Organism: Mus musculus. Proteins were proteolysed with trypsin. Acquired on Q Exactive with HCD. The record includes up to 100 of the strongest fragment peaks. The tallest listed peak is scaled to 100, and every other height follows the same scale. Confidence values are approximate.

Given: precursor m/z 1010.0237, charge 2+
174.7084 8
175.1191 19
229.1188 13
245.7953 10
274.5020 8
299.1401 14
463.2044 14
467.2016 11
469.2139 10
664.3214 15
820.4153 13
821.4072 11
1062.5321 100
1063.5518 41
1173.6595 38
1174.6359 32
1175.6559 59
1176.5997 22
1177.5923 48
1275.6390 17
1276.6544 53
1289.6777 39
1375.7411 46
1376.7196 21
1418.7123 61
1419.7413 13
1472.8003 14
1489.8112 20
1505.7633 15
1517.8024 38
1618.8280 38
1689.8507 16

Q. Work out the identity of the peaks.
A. 175.1191 y1; 229.1188 b2; 664.3214 y6; 1062.5321 y10; 1289.6777 y12; 1418.7123 y13; 1517.8024 y14; 1618.8280 y15; 1689.8507 y16

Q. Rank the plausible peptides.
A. VETATVENIGDLLSSSIDR (90%)

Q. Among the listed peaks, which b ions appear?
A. b2.

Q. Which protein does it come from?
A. Isoform 2 of Inhibitor of nuclear factor kappa-B kinase-interacting protein (Ikbip, Q9DBZ1-2), residues 203 to 221.